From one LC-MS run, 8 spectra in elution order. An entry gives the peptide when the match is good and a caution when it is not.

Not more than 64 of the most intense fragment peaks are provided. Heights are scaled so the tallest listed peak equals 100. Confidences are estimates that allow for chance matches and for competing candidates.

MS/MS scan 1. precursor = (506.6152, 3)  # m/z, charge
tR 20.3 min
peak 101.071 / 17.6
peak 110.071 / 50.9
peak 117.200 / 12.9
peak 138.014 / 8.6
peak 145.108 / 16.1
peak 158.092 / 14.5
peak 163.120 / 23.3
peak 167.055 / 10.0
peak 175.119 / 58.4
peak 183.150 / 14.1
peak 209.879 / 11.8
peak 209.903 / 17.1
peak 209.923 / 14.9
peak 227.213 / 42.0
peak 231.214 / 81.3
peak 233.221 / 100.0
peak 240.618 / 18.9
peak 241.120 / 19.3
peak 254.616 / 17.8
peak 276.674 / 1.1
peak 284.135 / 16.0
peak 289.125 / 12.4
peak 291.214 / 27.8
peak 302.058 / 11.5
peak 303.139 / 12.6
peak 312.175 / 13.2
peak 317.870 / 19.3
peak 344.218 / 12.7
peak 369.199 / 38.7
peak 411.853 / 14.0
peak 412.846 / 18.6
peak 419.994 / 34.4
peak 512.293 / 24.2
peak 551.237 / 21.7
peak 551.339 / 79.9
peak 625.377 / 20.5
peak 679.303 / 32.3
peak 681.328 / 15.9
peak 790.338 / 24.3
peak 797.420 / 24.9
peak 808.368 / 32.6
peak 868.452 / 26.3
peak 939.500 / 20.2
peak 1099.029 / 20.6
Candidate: [iTRAQ4plex]-SHPLAAGDLSLHR
Certainty: near certain
Close rivals: none found
Matched intensity: 27%
Bond coverage: 8 of 12
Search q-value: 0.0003
Protein: Senescence domain-containing protein (TRITD_7Av1G270900, A0A9R1BUB4)
Protein positions: 69-81
Measured neutral mass: 1516.824 Da
Residues the ladder does not order: S1-H2, P3-L4, G7-D8, S10-L11
Identified fragments:
peak 101.071 / 17.6 ?
peak 110.071 / 50.9 immonium H
peak 117.200 / 12.9 ?
peak 138.014 / 8.6 ?
peak 145.108 / 16.1 cleaved tag
peak 158.092 / 14.5 y1-NH3
peak 163.120 / 23.3 ?
peak 167.055 / 10.0 ?
peak 175.119 / 58.4 y1
peak 183.150 / 14.1 ?
peak 209.879 / 11.8 ?
peak 209.903 / 17.1 ?
peak 209.923 / 14.9 ?
peak 227.213 / 42.0 ?
peak 231.214 / 81.3 ?
peak 233.221 / 100.0 ?
peak 240.618 / 18.9 ?
peak 241.120 / 19.3 ?
peak 254.616 / 17.8 ?
peak 276.674 / 1.1 ?
peak 284.135 / 16.0 ?
peak 289.125 / 12.4 ?
peak 291.214 / 27.8 ?
peak 302.058 / 11.5 ?
peak 303.139 / 12.6 ?
peak 312.175 / 13.2 y2
peak 317.870 / 19.3 ?
peak 344.218 / 12.7 ?
peak 369.199 / 38.7 b2
peak 411.853 / 14.0 ?
peak 412.846 / 18.6 ?
peak 419.994 / 34.4 ?
peak 512.293 / 24.2 y4
peak 551.237 / 21.7 ?
peak 551.339 / 79.9 ?
peak 625.377 / 20.5 y5
peak 679.303 / 32.3 ?
peak 681.328 / 15.9 ?
peak 790.338 / 24.3 ?
peak 797.420 / 24.9 y7
peak 808.368 / 32.6 ?
peak 868.452 / 26.3 y8
peak 939.500 / 20.2 y9
peak 1099.029 / 20.6 ?

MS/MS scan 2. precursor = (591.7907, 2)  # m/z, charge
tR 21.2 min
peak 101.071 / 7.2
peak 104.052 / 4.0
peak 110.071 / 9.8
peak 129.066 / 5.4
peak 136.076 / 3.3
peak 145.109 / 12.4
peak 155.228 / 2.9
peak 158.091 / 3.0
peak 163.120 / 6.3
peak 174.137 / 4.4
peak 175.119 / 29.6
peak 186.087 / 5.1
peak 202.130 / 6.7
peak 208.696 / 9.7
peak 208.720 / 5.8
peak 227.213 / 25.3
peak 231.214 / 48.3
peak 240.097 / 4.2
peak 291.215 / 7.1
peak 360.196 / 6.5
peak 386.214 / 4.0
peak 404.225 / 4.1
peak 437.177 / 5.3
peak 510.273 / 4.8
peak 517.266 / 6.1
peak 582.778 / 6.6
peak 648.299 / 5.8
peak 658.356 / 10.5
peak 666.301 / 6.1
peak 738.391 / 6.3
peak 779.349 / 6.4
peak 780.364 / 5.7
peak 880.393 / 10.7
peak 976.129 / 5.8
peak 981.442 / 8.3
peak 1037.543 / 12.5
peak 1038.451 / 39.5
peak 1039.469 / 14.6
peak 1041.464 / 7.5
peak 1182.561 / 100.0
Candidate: [iTRAQ4plex]-GTTMMLNDR
Certainty: near certain
Close rivals: none found
Matched intensity: 46%
Bond coverage: 5 of 8
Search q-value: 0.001
Measured neutral mass: 1181.567 Da
Residues the ladder does not order: L6-D8
Identified fragments:
peak 101.071 / 7.2 ?
peak 104.052 / 4.0 immonium M
peak 110.071 / 9.8 ?
peak 129.066 / 5.4 ?
peak 136.076 / 3.3 ?
peak 145.109 / 12.4 cleaved tag
peak 155.228 / 2.9 ?
peak 158.091 / 3.0 y1-NH3
peak 163.120 / 6.3 ?
peak 174.137 / 4.4 a1
peak 175.119 / 29.6 y1
peak 186.087 / 5.1 ?
peak 202.130 / 6.7 b1
peak 208.696 / 9.7 ?
peak 208.720 / 5.8 ?
peak 227.213 / 25.3 ?
peak 231.214 / 48.3 ?
peak 240.097 / 4.2 ?
peak 291.215 / 7.1 ?
peak 360.196 / 6.5 ?
peak 386.214 / 4.0 b3-H2O
peak 404.225 / 4.1 b3
peak 437.177 / 5.3 ?
peak 510.273 / 4.8 ?
peak 517.266 / 6.1 y4
peak 582.778 / 6.6 p-H2O^2
peak 648.299 / 5.8 b5-H2O
peak 658.356 / 10.5 ?
peak 666.301 / 6.1 b5
peak 738.391 / 6.3 ?
peak 779.349 / 6.4 y6
peak 780.364 / 5.7 ?
peak 880.393 / 10.7 y7
peak 976.129 / 5.8 ?
peak 981.442 / 8.3 y8
peak 1037.543 / 12.5 ?
peak 1038.451 / 39.5 ?
peak 1039.469 / 14.6 ?
peak 1041.464 / 7.5 ?
peak 1182.561 / 100.0 p

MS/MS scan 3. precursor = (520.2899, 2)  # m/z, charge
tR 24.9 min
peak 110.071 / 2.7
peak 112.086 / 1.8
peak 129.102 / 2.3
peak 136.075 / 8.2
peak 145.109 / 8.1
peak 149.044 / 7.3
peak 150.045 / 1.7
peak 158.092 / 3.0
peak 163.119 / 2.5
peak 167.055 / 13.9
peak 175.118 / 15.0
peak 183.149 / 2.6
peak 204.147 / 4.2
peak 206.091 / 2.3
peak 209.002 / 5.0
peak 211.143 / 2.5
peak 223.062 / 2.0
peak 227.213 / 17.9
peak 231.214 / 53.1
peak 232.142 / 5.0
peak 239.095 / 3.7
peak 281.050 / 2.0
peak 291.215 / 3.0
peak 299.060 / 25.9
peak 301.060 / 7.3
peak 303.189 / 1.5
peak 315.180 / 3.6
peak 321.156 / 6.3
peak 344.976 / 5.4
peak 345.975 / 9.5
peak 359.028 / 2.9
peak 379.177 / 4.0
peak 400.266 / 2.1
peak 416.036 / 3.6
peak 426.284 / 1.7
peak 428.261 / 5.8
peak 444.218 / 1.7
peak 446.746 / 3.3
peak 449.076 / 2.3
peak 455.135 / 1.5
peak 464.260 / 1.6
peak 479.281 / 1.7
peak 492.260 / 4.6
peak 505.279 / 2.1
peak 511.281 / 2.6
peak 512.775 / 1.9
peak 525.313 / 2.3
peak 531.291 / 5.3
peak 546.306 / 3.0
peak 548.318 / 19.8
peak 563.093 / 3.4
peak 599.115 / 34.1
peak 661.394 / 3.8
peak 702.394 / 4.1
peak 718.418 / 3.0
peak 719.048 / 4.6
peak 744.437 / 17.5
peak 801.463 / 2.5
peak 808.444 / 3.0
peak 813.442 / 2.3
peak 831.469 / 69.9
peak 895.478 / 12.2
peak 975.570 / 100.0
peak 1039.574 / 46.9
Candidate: [iTRAQ4plex]-SM[Oxidation]LPIYR
Certainty: very likely
Close rivals: none found
Matched intensity: 29%
Bond coverage: 5 of 6
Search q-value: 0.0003
Measured neutral mass: 1038.565 Da
Residues the ladder does not order: P4-I5
Identified fragments:
peak 110.071 / 2.7 ?
peak 112.086 / 1.8 immonium R-NH3
peak 129.102 / 2.3 ?
peak 136.075 / 8.2 immonium Y
peak 145.109 / 8.1 cleaved tag
peak 149.044 / 7.3 ?
peak 150.045 / 1.7 ?
peak 158.092 / 3.0 y1-NH3
peak 163.119 / 2.5 ?
peak 167.055 / 13.9 ?
peak 175.118 / 15.0 y1
peak 183.149 / 2.6 ?
peak 204.147 / 4.2 a1
peak 206.091 / 2.3 ?
peak 209.002 / 5.0 ?
peak 211.143 / 2.5 ?
peak 223.062 / 2.0 ?
peak 227.213 / 17.9 ?
peak 231.214 / 53.1 ?
peak 232.142 / 5.0 b1
peak 239.095 / 3.7 ?
peak 281.050 / 2.0 ?
peak 291.215 / 3.0 ?
peak 299.060 / 25.9 ?
peak 301.060 / 7.3 ?
peak 303.189 / 1.5 ?
peak 315.180 / 3.6 b2-CH4SO
peak 321.156 / 6.3 y2-NH3
peak 344.976 / 5.4 ?
peak 345.975 / 9.5 ?
peak 359.028 / 2.9 ?
peak 379.177 / 4.0 b2
peak 400.266 / 2.1 ?
peak 416.036 / 3.6 ?
peak 426.284 / 1.7 ?
peak 428.261 / 5.8 b3-CH4SO
peak 444.218 / 1.7 ?
peak 446.746 / 3.3 ?
peak 449.076 / 2.3 ?
peak 455.135 / 1.5 ?
peak 464.260 / 1.6 a3
peak 479.281 / 1.7 ?
peak 492.260 / 4.6 b3
peak 505.279 / 2.1 ?
peak 511.281 / 2.6 p-H2O^2
peak 512.775 / 1.9 ?
peak 525.313 / 2.3 b4-CH4SO
peak 531.291 / 5.3 y4-NH3
peak 546.306 / 3.0 ?
peak 548.318 / 19.8 y4
peak 563.093 / 3.4 ?
peak 599.115 / 34.1 ?
peak 661.394 / 3.8 y5
peak 702.394 / 4.1 b5
peak 718.418 / 3.0 ?
peak 719.048 / 4.6 ?
peak 744.437 / 17.5 y6-CH4SO
peak 801.463 / 2.5 b6-CH4SO
peak 808.444 / 3.0 y6
peak 813.442 / 2.3 ?
peak 831.469 / 69.9 ?
peak 895.478 / 12.2 ?
peak 975.570 / 100.0 ?
peak 1039.574 / 46.9 p

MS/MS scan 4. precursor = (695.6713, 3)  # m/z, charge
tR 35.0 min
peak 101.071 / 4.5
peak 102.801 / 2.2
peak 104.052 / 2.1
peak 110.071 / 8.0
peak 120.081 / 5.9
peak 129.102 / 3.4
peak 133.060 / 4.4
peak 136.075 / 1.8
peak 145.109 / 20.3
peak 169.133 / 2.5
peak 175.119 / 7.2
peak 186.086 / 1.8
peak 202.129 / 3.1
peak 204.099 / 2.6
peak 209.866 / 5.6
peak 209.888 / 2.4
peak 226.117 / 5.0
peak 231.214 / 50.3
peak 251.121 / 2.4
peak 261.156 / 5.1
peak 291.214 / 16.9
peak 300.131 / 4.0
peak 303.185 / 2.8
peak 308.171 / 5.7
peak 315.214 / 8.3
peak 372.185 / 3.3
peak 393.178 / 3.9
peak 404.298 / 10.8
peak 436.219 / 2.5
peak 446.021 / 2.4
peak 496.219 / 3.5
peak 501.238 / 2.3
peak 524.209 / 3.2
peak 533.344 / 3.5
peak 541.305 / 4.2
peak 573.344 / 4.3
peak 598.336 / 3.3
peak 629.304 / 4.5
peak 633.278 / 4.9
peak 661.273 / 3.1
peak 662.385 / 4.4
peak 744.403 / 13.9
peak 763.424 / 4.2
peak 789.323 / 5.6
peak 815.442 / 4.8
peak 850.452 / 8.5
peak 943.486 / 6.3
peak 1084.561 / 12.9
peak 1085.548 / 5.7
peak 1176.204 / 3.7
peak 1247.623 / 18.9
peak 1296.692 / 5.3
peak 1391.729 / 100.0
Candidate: [iTRAQ4plex]-VC[Methylthio]MHQPQQQAPVEIMR
Certainty: near certain
Close rivals: none found
Matched intensity: 22%
Bond coverage: 8 of 15
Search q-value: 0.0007
Protein: Bifunctional inhibitor/plant lipid transfer protein/seed storage helical domain-containing protein (TRITD_4Av1G254960, A0A9R0SQ87)
Protein positions: 116-131
Measured neutral mass: 2083.992 Da
Residues the ladder does not order: V1-C2, P6-Q8, P11-M15
Identified fragments:
peak 101.071 / 4.5 immonium Q
peak 102.801 / 2.2 ?
peak 104.052 / 2.1 immonium M
peak 110.071 / 8.0 immonium H
peak 120.081 / 5.9 ?
peak 129.102 / 3.4 ?
peak 133.060 / 4.4 ?
peak 136.075 / 1.8 ?
peak 145.109 / 20.3 cleaved tag
peak 169.133 / 2.5 ?
peak 175.119 / 7.2 y1
peak 186.086 / 1.8 ?
peak 202.129 / 3.1 ?
peak 204.099 / 2.6 ?
peak 209.866 / 5.6 ?
peak 209.888 / 2.4 ?
peak 226.117 / 5.0 ?
peak 231.214 / 50.3 ?
peak 251.121 / 2.4 ?
peak 261.156 / 5.1 ?
peak 291.214 / 16.9 ?
peak 300.131 / 4.0 ?
peak 303.185 / 2.8 ?
peak 308.171 / 5.7 ?
peak 315.214 / 8.3 ?
peak 372.185 / 3.3 ?
peak 393.178 / 3.9 b2
peak 404.298 / 10.8 ?
peak 436.219 / 2.5 ?
peak 446.021 / 2.4 ?
peak 496.219 / 3.5 a3
peak 501.238 / 2.3 ?
peak 524.209 / 3.2 b3
peak 533.344 / 3.5 ?
peak 541.305 / 4.2 ?
peak 573.344 / 4.3 ?
peak 598.336 / 3.3 ?
peak 629.304 / 4.5 ?
peak 633.278 / 4.9 a4
peak 661.273 / 3.1 b4
peak 662.385 / 4.4 ?
peak 744.403 / 13.9 y6
peak 763.424 / 4.2 ?
peak 789.323 / 5.6 b5
peak 815.442 / 4.8 y7
peak 850.452 / 8.5 ?
peak 943.486 / 6.3 y8
peak 1084.561 / 12.9 ?
peak 1085.548 / 5.7 ?
peak 1176.204 / 3.7 ?
peak 1247.623 / 18.9 ?
peak 1296.692 / 5.3 y11
peak 1391.729 / 100.0 ?
Looks chimeric with: [iTRAQ4plex]-YSFSTEELK[iTRAQ4plex]/2 at m/z 696.37, with y1 291.214, y2 404.298, y3 533.344, b4 629.304, y4 662.385, y5 763.424, y8 1084.561

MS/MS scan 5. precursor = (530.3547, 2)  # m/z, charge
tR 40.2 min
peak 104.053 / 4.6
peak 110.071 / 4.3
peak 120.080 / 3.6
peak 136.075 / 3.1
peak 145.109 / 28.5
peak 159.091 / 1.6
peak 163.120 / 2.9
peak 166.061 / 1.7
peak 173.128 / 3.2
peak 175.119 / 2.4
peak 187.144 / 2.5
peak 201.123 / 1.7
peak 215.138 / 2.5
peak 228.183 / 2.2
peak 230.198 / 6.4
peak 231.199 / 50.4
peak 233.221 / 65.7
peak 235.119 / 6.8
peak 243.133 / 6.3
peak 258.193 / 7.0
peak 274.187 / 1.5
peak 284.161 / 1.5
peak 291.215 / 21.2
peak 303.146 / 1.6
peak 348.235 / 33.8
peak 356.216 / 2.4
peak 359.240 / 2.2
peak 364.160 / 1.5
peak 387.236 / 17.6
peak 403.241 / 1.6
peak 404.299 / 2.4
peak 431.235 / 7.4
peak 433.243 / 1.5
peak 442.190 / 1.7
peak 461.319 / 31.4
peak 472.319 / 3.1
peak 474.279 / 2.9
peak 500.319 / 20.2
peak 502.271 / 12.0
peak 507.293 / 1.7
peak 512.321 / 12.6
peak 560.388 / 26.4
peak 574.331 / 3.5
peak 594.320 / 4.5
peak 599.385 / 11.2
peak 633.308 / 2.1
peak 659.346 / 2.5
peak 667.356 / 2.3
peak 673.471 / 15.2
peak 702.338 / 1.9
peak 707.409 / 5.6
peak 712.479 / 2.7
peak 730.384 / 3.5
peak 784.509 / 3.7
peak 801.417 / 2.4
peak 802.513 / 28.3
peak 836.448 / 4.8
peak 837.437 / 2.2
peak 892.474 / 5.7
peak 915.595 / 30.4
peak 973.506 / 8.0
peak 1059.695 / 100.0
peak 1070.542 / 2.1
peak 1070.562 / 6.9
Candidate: [iTRAQ4plex]-IEIVLGK[iTRAQ4plex]
Certainty: long shot
Close rivals: [iTRAQ4plex]-LEIVLGK[iTRAQ4plex], long shot; [iTRAQ4plex]-LELVIGK[iTRAQ4plex], long shot; [iTRAQ4plex]-LEIVIGK[iTRAQ4plex], long shot
Measured neutral mass: 1058.695 Da
Identified fragments, taking the likeliest candidate:
peak 104.053 / 4.6 ?
peak 110.071 / 4.3 ?
peak 120.080 / 3.6 ?
peak 136.075 / 3.1 ?
peak 145.109 / 28.5 cleaved tag
peak 159.091 / 1.6 ?
peak 163.120 / 2.9 ?
peak 166.061 / 1.7 ?
peak 173.128 / 3.2 ?
peak 175.119 / 2.4 ?
peak 187.144 / 2.5 ?
peak 201.123 / 1.7 ?
peak 215.138 / 2.5 ?
peak 228.183 / 2.2 ?
peak 230.198 / 6.4 a1
peak 231.199 / 50.4 ?
peak 233.221 / 65.7 ?
peak 235.119 / 6.8 ?
peak 243.133 / 6.3 ?
peak 258.193 / 7.0 b1
peak 274.187 / 1.5 y1-NH3
peak 284.161 / 1.5 ?
peak 291.215 / 21.2 y1
peak 303.146 / 1.6 ?
peak 348.235 / 33.8 y2
peak 356.216 / 2.4 ?
peak 359.240 / 2.2 a2
peak 364.160 / 1.5 ?
peak 387.236 / 17.6 b2
peak 403.241 / 1.6 ?
peak 404.299 / 2.4 ?
peak 431.235 / 7.4 ?
peak 433.243 / 1.5 ?
peak 442.190 / 1.7 ?
peak 461.319 / 31.4 y3
peak 472.319 / 3.1 a3
peak 474.279 / 2.9 ?
peak 500.319 / 20.2 b3
peak 502.271 / 12.0 ?
peak 507.293 / 1.7 ?
peak 512.321 / 12.6 ?
peak 560.388 / 26.4 y4
peak 574.331 / 3.5 ?
peak 594.320 / 4.5 ?
peak 599.385 / 11.2 b4
peak 633.308 / 2.1 ?
peak 659.346 / 2.5 ?
peak 667.356 / 2.3 ?
peak 673.471 / 15.2 y5
peak 702.338 / 1.9 ?
peak 707.409 / 5.6 ?
peak 712.479 / 2.7 ?
peak 730.384 / 3.5 ?
peak 784.509 / 3.7 y6-H2O
peak 801.417 / 2.4 ?
peak 802.513 / 28.3 y6
peak 836.448 / 4.8 ?
peak 837.437 / 2.2 ?
peak 892.474 / 5.7 ?
peak 915.595 / 30.4 ?
peak 973.506 / 8.0 ?
peak 1059.695 / 100.0 p
peak 1070.542 / 2.1 ?
peak 1070.562 / 6.9 ?

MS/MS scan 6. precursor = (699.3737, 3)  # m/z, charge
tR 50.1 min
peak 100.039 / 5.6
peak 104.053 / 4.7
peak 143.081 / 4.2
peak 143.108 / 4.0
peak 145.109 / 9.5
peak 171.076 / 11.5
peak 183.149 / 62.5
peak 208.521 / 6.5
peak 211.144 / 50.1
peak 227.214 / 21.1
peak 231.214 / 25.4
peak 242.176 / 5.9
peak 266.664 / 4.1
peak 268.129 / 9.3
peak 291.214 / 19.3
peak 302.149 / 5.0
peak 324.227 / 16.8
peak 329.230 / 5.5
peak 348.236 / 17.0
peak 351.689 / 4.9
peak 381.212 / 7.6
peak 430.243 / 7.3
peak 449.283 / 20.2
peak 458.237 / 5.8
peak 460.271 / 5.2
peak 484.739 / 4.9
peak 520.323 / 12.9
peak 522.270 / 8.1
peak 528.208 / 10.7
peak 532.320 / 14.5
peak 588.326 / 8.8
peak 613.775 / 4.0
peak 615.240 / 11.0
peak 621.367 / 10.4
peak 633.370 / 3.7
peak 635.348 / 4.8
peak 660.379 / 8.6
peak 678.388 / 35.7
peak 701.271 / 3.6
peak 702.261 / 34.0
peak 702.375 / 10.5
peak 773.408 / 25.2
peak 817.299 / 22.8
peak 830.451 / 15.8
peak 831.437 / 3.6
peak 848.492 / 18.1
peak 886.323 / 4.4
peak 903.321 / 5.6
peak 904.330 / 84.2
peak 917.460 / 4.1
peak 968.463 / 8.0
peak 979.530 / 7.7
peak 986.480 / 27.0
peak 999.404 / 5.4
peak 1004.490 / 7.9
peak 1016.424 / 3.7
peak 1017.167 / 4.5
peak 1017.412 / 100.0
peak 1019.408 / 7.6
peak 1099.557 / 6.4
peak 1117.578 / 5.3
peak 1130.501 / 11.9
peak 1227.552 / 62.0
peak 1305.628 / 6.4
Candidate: [iTRAQ4plex]-AIMQNAGSSLMGIGTATGK[iTRAQ4plex]
Certainty: near certain
Close rivals: none found
Matched intensity: 28%
Bond coverage: 16 of 18
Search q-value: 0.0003
Measured neutral mass: 2095.099 Da
Residues the ladder does not order: A1-I2, G7-S8
Identified fragments:
peak 100.039 / 5.6 ?
peak 104.053 / 4.7 immonium M
peak 143.081 / 4.2 ?
peak 143.108 / 4.0 ?
peak 145.109 / 9.5 cleaved tag
peak 171.076 / 11.5 ?
peak 183.149 / 62.5 ?
peak 208.521 / 6.5 ?
peak 211.144 / 50.1 ?
peak 227.214 / 21.1 ?
peak 231.214 / 25.4 ?
peak 242.176 / 5.9 ?
peak 266.664 / 4.1 ?
peak 268.129 / 9.3 ?
peak 291.214 / 19.3 y1
peak 302.149 / 5.0 ?
peak 324.227 / 16.8 ?
peak 329.230 / 5.5 b2
peak 348.236 / 17.0 y2
peak 351.689 / 4.9 ?
peak 381.212 / 7.6 ?
peak 430.243 / 7.3 ?
peak 449.283 / 20.2 y3
peak 458.237 / 5.8 ?
peak 460.271 / 5.2 b3
peak 484.739 / 4.9 ?
peak 520.323 / 12.9 y4
peak 522.270 / 8.1 ?
peak 528.208 / 10.7 ?
peak 532.320 / 14.5 ?
peak 588.326 / 8.8 b4
peak 613.775 / 4.0 ?
peak 615.240 / 11.0 ?
peak 621.367 / 10.4 y5
peak 633.370 / 3.7 ?
peak 635.348 / 4.8 ?
peak 660.379 / 8.6 y6-H2O
peak 678.388 / 35.7 y6
peak 701.271 / 3.6 ?
peak 702.261 / 34.0 ?
peak 702.375 / 10.5 b5
peak 773.408 / 25.2 b6
peak 817.299 / 22.8 ?
peak 830.451 / 15.8 ?
peak 831.437 / 3.6 ?
peak 848.492 / 18.1 y8
peak 886.323 / 4.4 ?
peak 903.321 / 5.6 ?
peak 904.330 / 84.2 ?
peak 917.460 / 4.1 b8
peak 968.463 / 8.0 ?
peak 979.530 / 7.7 y9
peak 986.480 / 27.0 b9-H2O
peak 999.404 / 5.4 ?
peak 1004.490 / 7.9 b9
peak 1016.424 / 3.7 ?
peak 1017.167 / 4.5 ?
peak 1017.412 / 100.0 ?
peak 1019.408 / 7.6 ?
peak 1099.557 / 6.4 b10-H2O
peak 1117.578 / 5.3 b10
peak 1130.501 / 11.9 ?
peak 1227.552 / 62.0 ?
peak 1305.628 / 6.4 b12

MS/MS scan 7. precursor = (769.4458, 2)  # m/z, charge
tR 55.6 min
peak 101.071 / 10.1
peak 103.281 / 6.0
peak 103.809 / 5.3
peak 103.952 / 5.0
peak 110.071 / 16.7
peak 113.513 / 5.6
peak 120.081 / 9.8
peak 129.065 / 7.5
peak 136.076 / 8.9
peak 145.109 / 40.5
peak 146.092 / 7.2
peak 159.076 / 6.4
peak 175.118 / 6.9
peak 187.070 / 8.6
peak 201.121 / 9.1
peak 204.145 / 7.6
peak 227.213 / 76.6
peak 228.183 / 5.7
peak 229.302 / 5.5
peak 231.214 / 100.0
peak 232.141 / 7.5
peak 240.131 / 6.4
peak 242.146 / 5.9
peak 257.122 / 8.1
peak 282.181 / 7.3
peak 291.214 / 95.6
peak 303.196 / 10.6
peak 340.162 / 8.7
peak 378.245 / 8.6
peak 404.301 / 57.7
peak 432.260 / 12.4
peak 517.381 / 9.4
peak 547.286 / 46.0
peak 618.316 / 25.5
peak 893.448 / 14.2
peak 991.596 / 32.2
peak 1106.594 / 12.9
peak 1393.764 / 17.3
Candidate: [iTRAQ4plex]-SSLDAFQQILK[iTRAQ4plex]
Certainty: near certain
Close rivals: none found
Matched intensity: 54%
Bond coverage: 8 of 10
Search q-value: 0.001
Measured neutral mass: 1536.877 Da
Residues the ladder does not order: S2-L3, F6-Q7
Identified fragments:
peak 101.071 / 10.1 immonium Q
peak 103.281 / 6.0 ?
peak 103.809 / 5.3 ?
peak 103.952 / 5.0 ?
peak 110.071 / 16.7 ?
peak 113.513 / 5.6 ?
peak 120.081 / 9.8 immonium F
peak 129.065 / 7.5 ?
peak 136.076 / 8.9 ?
peak 145.109 / 40.5 cleaved tag
peak 146.092 / 7.2 ?
peak 159.076 / 6.4 int(DA-CO)
peak 175.118 / 6.9 ?
peak 187.070 / 8.6 int(DA)
peak 201.121 / 9.1 int(SL)
peak 204.145 / 7.6 a1
peak 227.213 / 76.6 ?
peak 228.183 / 5.7 ?
peak 229.302 / 5.5 ?
peak 231.214 / 100.0 ?
peak 232.141 / 7.5 b1
peak 240.131 / 6.4 ?
peak 242.146 / 5.9 ?
peak 257.122 / 8.1 int(QQ)
peak 282.181 / 7.3 ?
peak 291.214 / 95.6 y1
peak 303.196 / 10.6 ?
peak 340.162 / 8.7 ?
peak 378.245 / 8.6 ?
peak 404.301 / 57.7 y2
peak 432.260 / 12.4 b3
peak 517.381 / 9.4 y3
peak 547.286 / 46.0 b4
peak 618.316 / 25.5 b5
peak 893.448 / 14.2 b7
peak 991.596 / 32.2 y7
peak 1106.594 / 12.9 ?
peak 1393.764 / 17.3 ?

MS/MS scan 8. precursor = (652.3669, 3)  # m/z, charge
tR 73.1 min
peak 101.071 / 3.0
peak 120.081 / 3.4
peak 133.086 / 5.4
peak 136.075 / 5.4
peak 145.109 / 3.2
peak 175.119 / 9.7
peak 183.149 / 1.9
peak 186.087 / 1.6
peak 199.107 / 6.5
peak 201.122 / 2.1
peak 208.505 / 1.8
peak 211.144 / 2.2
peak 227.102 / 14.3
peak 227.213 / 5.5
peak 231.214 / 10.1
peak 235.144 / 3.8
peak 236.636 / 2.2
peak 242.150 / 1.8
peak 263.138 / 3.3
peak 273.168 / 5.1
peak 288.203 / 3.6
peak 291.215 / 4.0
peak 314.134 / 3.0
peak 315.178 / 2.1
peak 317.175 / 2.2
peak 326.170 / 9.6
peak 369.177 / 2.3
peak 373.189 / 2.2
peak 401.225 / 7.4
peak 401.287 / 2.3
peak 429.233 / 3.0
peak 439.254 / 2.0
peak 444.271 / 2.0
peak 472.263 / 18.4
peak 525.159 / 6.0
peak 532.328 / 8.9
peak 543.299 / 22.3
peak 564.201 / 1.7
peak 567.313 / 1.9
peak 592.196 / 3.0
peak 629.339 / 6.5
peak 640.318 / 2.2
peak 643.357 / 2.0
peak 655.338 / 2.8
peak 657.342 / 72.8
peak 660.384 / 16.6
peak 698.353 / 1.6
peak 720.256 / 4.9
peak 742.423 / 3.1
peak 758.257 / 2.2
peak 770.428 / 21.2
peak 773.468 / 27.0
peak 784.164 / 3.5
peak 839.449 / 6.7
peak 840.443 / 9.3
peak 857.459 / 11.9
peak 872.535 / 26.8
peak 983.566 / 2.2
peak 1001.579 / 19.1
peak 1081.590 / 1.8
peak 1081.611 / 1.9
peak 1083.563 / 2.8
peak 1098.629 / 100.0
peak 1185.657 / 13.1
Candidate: [iTRAQ4plex]-QQAANISPEVIQMLLR
Certainty: near certain
Close rivals: none found
Matched intensity: 82%
Bond coverage: 15 of 15
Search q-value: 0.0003
Measured neutral mass: 1954.079 Da
Residues the ladder does not order: none
Identified fragments:
peak 101.071 / 3.0 immonium Q
peak 120.081 / 3.4 ?
peak 133.086 / 5.4 ?
peak 136.075 / 5.4 ?
peak 145.109 / 3.2 cleaved tag
peak 175.119 / 9.7 y1
peak 183.149 / 1.9 ?
peak 186.087 / 1.6 int(AN)
peak 199.107 / 6.5 int(PE-CO)
peak 201.122 / 2.1 int(IS)
peak 208.505 / 1.8 ?
peak 211.144 / 2.2 ?
peak 227.102 / 14.3 int(PE)
peak 227.213 / 5.5 ?
peak 231.214 / 10.1 ?
peak 235.144 / 3.8 ?
peak 236.636 / 2.2 ?
peak 242.150 / 1.8 int(IQ)
peak 263.138 / 3.3 ?
peak 273.168 / 5.1 b1
peak 288.203 / 3.6 y2
peak 291.215 / 4.0 ?
peak 314.134 / 3.0 int(SPE)
peak 315.178 / 2.1 ?
peak 317.175 / 2.2 ?
peak 326.170 / 9.6 int(PEV)
peak 369.177 / 2.3 ?
peak 373.189 / 2.2 int(IQM)
peak 401.225 / 7.4 b2
peak 401.287 / 2.3 y3
peak 429.233 / 3.0 ?
peak 439.254 / 2.0 int(PEVI)
peak 444.271 / 2.0 a3
peak 472.263 / 18.4 b3
peak 525.159 / 6.0 ?
peak 532.328 / 8.9 y4
peak 543.299 / 22.3 b4
peak 564.201 / 1.7 ?
peak 567.313 / 1.9 int(PEVIQ)
peak 592.196 / 3.0 ?
peak 629.339 / 6.5 ?
peak 640.318 / 2.2 b5-NH3
peak 643.357 / 2.0 y5-NH3
peak 655.338 / 2.8 ?
peak 657.342 / 72.8 b5
peak 660.384 / 16.6 y5
peak 698.353 / 1.6 int(PEVIQM)
peak 720.256 / 4.9 ?
peak 742.423 / 3.1 y13^2
peak 758.257 / 2.2 ?
peak 770.428 / 21.2 b6
peak 773.468 / 27.0 y6
peak 784.164 / 3.5 ?
peak 839.449 / 6.7 b7-H2O
peak 840.443 / 9.3 ?
peak 857.459 / 11.9 b7
peak 872.535 / 26.8 y7
peak 983.566 / 2.2 y8-H2O
peak 1001.579 / 19.1 y8
peak 1081.590 / 1.8 ?
peak 1081.611 / 1.9 y9-NH3
peak 1083.563 / 2.8 b9
peak 1098.629 / 100.0 y9
peak 1185.657 / 13.1 y10

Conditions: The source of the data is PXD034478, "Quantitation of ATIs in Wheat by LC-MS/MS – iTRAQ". The study's record names Triticum aestivum and Triticum turgidum subsp. durum. The sample: material: wholemeal flour (grain); extract: total extractable protein (50% 1-propanol, Tris-HCl, DTT), tryptic peptides; itraq mix: control cultivar (114, 116) and ATI-silenced line (115, 117). Proteolysis was carried out with trypsin. Analysis was carried out on Q Exactive HF.